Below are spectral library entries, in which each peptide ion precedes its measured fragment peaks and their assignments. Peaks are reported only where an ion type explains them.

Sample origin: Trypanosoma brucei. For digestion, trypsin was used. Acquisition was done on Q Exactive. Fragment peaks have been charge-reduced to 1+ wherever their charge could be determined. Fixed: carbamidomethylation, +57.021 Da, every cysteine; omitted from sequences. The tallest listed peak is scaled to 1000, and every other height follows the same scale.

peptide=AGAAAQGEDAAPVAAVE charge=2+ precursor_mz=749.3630
102.055 = 39 [immonium E];
148.061 = 157 [y1];
169.133 = 121 [PV-CO internal];
197.129 = 175 [PV internal];
242.149 = 52 [VAA internal];
247.129 = 229 [y2];
268.166 = 260 [APV internal];
271.140 = 61 [b4];
339.203 = 115 [AAPV internal];
342.177 = 65 [b5];
470.234 = 38 [b6];
824.358 = 36 [b10-H2O];
842.364 = 110 [b10];
895.386 = 107 [b11-H2O];
913.402 = 1000 [b11];
1010.455 = 606 [b12];
1109.519 = 99 [b13]
Confidence: almost certain, 99%

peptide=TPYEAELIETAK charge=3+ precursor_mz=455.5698
102.055 = 324 [immonium E];
129.103 = 587 [y1-H2O];
130.087 = 259 [y1-NH3];
136.076 = 1000 [immonium Y];
147.113 = 485 [y1];
215.139 = 178 [EL-CO internal];
218.151 = 252 [y2];
233.129 = 115 [PY-CO internal];
243.134 = 174 [EL internal];
261.123 = 145 [PY internal];
319.198 = 364 [y3];
362.170 = 141 [b3];
390.167 = 230 [PYE internal];
430.230 = 415 [y4-H2O];
448.240 = 760 [y4];
461.203 = 117 [PYEA internal];
491.213 = 198 [b4];
544.240 = 128 [b5-H2O];
561.326 = 536 [y5];
562.251 = 250 [b5];
590.244 = 114 [PYEAE internal];
691.294 = 477 [b6]
Confidence: almost certain, 99%

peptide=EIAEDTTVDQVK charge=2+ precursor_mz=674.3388
102.056 = 148 [a1];
129.103 = 204 [y1-H2O];
130.086 = 80 [y1-NH3];
147.113 = 140 [y1];
173.093 = 108 [AE-CO internal];
201.087 = 278 [AE internal];
215.139 = 1000 [a2];
225.124 = 112 [b2-H2O];
243.134 = 211 [b2];
246.181 = 62 [y2];
296.161 = 151 [b3-H2O];
316.115 = 98 [AED internal];
343.163 = 60 [VDQ internal];
356.231 = 57 [y3-H2O];
357.214 = 75 [y3-NH3];
374.240 = 93 [y3];
489.268 = 295 [y4];
588.336 = 154 [y5];
689.385 = 209 [y6];
790.433 = 295 [y7];
905.460 = 497 [y8];
1016.491 = 80 [y9-H2O];
1034.504 = 228 [y9];
1105.539 = 572 [y10]
Confidence: almost certain, 99%

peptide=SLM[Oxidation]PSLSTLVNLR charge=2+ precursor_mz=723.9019
173.129 = 93 [a2];
175.119 = 43 [y1];
200.139 = 25 [NL-CO internal];
201.123 = 182 [b2];
228.135 = 32 [NL internal];
288.203 = 48 [y2];
501.311 = 21 [y4];
550.326 = 42 [y10²⁺];
623.843 = 43 [y11²⁺];
802.472 = 137 [y7];
1002.587 = 45 [y9];
1099.646 = 1000 [y10]
Confidence: almost certain, 99%